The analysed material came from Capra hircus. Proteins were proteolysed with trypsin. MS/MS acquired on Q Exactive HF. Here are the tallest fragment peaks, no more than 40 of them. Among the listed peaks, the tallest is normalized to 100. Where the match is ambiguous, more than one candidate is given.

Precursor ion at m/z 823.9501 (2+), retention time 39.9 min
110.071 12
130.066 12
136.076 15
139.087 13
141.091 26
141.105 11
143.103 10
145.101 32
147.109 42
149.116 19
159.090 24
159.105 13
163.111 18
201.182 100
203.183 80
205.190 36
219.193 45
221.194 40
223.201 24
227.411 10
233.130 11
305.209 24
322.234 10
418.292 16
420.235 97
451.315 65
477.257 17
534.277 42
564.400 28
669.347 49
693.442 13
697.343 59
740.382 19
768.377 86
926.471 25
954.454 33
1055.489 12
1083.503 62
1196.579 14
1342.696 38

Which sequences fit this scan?
#1 [iTRAQ8plex]-DGGYAWEIK[iTRAQ8plex]	99%

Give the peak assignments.
136.076 is Y immonium | 159.090 is W immonium | 305.209 is cleaved tag | 420.235 is b1 | 451.315 is y1 | 477.257 is b2 | 534.277 is b3 | 564.400 is y2 | 669.347 is a4 | 693.442 is y3 | 697.343 is b4 | 740.382 is a5 | 768.377 is b5 | 954.454 is b6 | 1083.503 is b7 | 1196.579 is b8